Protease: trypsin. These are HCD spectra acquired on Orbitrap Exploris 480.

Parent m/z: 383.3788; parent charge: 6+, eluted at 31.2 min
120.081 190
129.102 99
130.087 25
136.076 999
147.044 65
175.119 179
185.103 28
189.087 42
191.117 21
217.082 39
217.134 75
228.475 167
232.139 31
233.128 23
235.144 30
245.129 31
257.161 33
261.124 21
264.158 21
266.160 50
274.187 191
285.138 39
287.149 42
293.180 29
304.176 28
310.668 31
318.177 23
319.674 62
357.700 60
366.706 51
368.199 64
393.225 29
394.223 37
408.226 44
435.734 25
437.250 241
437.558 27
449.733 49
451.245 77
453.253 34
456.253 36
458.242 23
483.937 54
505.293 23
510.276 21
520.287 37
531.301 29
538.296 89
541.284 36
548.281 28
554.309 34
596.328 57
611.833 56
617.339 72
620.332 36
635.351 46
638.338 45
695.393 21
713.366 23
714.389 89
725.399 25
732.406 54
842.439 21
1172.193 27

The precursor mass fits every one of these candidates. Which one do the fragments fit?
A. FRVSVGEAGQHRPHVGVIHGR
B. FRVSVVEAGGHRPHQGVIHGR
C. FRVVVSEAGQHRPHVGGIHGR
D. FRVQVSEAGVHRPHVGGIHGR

D: FRVQVSEAGVHRPHVGGIHGR.

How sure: high, 99%
Ions assigned: imm(F) 120.081, y1 175.119, y6 596.328, y11^2 611.833, y14^3 483.937, b13^2 732.406, b4^2 266.160, y11^3 408.226, b2-NH3 287.149, b12^3 456.253, y2 232.139, b4 531.301, b2 304.176, y3^2 185.103, y14^2 725.399, y4-NH3^2 233.128, y7 695.393